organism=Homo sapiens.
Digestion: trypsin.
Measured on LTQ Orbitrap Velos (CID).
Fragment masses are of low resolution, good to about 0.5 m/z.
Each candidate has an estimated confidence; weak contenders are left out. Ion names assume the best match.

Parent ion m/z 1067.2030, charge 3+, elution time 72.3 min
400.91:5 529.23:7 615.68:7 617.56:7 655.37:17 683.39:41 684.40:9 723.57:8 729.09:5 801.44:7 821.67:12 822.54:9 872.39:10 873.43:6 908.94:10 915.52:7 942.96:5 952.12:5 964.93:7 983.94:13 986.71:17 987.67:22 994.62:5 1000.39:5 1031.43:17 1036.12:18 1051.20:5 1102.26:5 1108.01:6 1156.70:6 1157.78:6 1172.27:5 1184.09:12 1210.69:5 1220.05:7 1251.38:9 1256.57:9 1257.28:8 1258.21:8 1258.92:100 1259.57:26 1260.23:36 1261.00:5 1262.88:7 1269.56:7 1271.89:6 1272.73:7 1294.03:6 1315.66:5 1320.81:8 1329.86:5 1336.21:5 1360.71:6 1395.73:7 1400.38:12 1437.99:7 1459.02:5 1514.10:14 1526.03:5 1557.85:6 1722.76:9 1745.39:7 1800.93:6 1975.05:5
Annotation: y4 (529.23); y7(2+) +IAS (400.91); y8 +W (986.71); y10 +GI (1156.70); y11 +D (1271.89); y13(2+) +GQ (729.09); y14(2+) +W (821.67); y17(2+) +DES (987.67); y21(2+) (1210.69); y22(2+) +P (1258.92); y23(2+) +I (1315.66); b6 (683.39); b14 (1557.85); b15(2+) +W (872.39); b16 +G (1800.93); b17(2+) +Q (964.93); b19(2+) +DG (1051.20); b22(2+) +IWI (1257.28); b24(2+) +AS (1336.21); b25(2+) +Q (1400.38); a6 (655.37); b6 isotope (684.40)
What it could be:
* RNEVAIPPN(+0.98)AYDESWGQDGIWIASQLLR (moderate)
* RNEVAIPPNAYDESWGQDGIWIASQ(+0.98)LLR (very low)
* RNEVAIPPNAYDESWGQ(+0.98)DGIWIASQLLR (very low)
Neutral mass: 3198.587 Da